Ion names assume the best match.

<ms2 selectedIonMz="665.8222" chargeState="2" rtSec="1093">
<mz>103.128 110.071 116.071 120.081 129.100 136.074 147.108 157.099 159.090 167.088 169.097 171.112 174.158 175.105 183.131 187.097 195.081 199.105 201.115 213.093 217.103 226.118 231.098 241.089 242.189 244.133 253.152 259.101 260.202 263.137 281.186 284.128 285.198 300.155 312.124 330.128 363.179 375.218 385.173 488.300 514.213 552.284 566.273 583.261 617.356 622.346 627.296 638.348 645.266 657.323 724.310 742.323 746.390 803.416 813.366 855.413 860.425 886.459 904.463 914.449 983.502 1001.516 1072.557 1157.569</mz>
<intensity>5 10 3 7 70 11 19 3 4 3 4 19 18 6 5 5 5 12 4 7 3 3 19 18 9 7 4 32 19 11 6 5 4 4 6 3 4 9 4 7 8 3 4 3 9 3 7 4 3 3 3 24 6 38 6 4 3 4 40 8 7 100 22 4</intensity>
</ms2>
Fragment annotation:
| m/z | ion |
|---|---|
| 260.202 | y2 +LK |
| 375.218 | y3 +D |
| 488.300 | y4 +I |
| 617.356 | y5 +E |
| 746.390 | y6 +E |
| 803.416 | y7 +G |
| 904.463 | y8 +T |
| 1001.516 | y9 +P |
| 1072.557 | y10 +A |
| 330.128 | b3 +EEA |
| 886.459 | y8-H2O |
| 983.502 | y9-H2O |
| 312.124 | b3-H2O |
| 231.098 | a2 |
| 169.097 | AP internal |
| 385.173 | PTGE internal |
| 514.213 | PTGEE internal |
| 627.296 | PTGEEI internal |
Match: EEAPTGEEIDLK
Confidence: very strong, 99%
Mods: none; Elemental formula: C56H91N13O24; Matched intensity: 44%; Residues whose order the peaks leave open: L11-K12

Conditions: The protease here was trypsin.